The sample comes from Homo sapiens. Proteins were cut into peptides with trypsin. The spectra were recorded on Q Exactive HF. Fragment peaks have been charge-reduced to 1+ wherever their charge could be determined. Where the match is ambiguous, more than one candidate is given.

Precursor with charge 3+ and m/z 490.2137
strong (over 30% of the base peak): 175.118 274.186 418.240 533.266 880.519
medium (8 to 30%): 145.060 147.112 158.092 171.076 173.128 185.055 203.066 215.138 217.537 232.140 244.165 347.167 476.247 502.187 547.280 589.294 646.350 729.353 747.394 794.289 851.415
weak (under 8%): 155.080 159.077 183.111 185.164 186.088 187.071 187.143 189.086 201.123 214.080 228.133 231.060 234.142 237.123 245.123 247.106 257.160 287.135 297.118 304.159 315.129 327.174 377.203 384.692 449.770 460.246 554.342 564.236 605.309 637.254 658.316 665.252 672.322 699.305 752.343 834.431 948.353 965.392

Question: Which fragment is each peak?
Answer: 158.092 -> y1-NH3; 175.118 -> y1; 203.066 -> a2; 231.060 -> b2; 257.160 -> y2-NH3; 274.186 -> y2; 287.135 -> internal QAS; 476.247 -> y4; 502.187 -> b4; 547.280 -> y5; 564.236 -> internal DRYE; 637.254 -> a5; 658.316 -> y6-NH3; 665.252 -> b5; 794.289 -> b6

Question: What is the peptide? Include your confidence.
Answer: DDDRYEQASDVR, probability 0.99

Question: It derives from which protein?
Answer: Transcription initiation factor TFIID subunit 4 (TAF4, O00268), residues 930 to 941.